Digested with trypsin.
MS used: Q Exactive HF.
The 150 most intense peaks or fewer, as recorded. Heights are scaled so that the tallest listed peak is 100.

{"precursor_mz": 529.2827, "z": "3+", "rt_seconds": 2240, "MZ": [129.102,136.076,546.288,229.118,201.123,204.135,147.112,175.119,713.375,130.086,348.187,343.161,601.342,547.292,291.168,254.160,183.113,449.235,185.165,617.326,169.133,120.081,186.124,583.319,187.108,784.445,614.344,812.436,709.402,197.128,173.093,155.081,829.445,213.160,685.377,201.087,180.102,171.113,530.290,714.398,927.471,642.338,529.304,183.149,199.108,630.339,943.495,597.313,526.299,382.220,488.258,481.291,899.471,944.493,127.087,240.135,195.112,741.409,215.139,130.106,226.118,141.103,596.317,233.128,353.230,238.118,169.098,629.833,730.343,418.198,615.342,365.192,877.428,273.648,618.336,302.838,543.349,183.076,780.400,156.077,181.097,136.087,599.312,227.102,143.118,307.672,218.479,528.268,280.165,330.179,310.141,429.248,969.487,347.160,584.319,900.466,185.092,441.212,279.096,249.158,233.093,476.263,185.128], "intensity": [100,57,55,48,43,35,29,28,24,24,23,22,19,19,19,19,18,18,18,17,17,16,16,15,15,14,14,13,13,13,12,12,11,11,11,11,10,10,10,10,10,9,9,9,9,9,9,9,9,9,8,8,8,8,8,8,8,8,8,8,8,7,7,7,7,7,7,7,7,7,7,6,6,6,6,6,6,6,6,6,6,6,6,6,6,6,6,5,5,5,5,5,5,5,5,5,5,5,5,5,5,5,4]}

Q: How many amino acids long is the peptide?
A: The peptide has 15 residues.

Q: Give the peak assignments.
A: y1-H2O at 129.102, y1-NH3 at 130.086, y1-H2O+i at 130.106, imm. Y at 136.076, y1 at 147.112, y2-H2O at 186.124, y2-NH3 at 187.108, a2 at 201.123, y2 at 204.135, b2 at 229.118, y6^2 at 273.648, y3 at 291.168, y4-H2O at 330.179, PTGS internal at 343.161, y4 at 348.187, VPR internal at 353.230, PRQ internal at 382.220, y5 at 449.235, b8-H2O^2 at 476.263, VPRQ internal at 481.291, y6 at 546.288, y6+i at 547.292, y7-H2O at 599.312, y7 at 617.326, y12^2 at 629.833, y12^2+i at 630.339, PRQPY internal at 642.338, b6 at 709.402, PRQPYA internal at 713.375, y8 at 780.400

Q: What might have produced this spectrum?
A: IDVPRQPYAPTGSGK
Conf.: secure
Other candidates: none found

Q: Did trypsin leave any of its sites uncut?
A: 1 altogether: after R5.

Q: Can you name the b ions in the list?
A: b2 and b6.

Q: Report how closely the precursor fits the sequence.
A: The theoretical m/z is 529.2826, which gives an error of +0.2 ppm.